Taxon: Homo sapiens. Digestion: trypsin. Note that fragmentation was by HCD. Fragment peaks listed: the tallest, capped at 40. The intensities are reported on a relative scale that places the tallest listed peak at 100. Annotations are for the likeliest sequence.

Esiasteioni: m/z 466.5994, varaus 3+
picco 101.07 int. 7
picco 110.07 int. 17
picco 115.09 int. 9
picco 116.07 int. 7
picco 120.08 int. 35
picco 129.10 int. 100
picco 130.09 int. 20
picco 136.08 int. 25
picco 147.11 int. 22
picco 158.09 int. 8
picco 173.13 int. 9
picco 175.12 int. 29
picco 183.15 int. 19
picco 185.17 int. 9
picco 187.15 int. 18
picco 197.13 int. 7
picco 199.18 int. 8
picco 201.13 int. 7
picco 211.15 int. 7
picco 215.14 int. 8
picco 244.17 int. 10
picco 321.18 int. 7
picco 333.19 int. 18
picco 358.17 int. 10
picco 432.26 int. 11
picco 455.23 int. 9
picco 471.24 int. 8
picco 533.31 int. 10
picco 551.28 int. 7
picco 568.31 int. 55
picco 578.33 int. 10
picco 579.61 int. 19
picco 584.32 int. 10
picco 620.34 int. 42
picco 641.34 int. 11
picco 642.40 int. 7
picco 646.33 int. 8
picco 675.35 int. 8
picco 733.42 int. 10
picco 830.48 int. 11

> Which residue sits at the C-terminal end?
Residue: arginine (R).

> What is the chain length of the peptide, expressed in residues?
Residues: 13.

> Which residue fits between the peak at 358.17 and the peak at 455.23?
The difference is 97.06, which corresponds to proline (P), residue mass 97.05.

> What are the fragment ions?
y1 +R = 175.12 | y3 +GT = 333.19 | y4 +V = 432.26 | y5 +T = 533.31 | y6 +S = 620.34 | y7 +I = 733.42 | y8 +P = 830.48 | b3 +KND = 358.17 | b4 +P = 455.23 | b5 +L = 568.31 | y1-NH3 = 158.09 | b5-NH3 = 551.28

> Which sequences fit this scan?
* KNDPLPISTVGTR	0.99

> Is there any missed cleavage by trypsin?
The count is 1, after K1.

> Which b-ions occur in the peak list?
b3, b4 and b5.

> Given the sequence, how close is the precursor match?
m/z (calc) = 466.5964; error = +6.4 ppm.